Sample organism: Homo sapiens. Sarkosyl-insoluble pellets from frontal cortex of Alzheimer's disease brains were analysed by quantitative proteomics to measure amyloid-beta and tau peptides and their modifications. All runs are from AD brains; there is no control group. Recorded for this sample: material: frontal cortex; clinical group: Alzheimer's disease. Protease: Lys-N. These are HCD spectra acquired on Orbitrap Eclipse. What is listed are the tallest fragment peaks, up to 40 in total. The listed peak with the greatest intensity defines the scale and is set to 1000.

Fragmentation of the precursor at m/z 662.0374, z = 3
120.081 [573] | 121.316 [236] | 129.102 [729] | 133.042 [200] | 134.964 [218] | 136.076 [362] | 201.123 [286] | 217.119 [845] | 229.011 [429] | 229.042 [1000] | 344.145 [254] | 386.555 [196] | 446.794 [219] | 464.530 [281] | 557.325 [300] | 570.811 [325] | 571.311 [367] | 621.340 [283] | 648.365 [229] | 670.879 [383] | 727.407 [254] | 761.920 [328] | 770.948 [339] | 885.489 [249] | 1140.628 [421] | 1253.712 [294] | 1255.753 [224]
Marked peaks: y2 = 217.119 | b5 = 571.311 | b10 = 1140.628 | b10(2+) = 570.811 | b11 = 1253.712 | b12(2+) = 670.879 | b13(2+) = 727.407 | b14(2+) = 770.948 | b14-H2O(2+) = 761.920 | internal DEV = 344.145
Potential peptides:
1. KAKNEILDEVISLSQVTP - 0.90
Modified residues: none
Chemical formula: C87H150N22O30
Bond coverage: 7 of 17
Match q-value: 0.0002
From protein: Dynamin-like GTPase OPA1, mitochondrial (OPA1, O60313)
Location: 596-613
Protein's organism: Homo sapiens
Neutral mass: 1983.090 Da
Residues whose order the peaks leave open: K1-E5, I6-V10, Q15-V16, T17-P18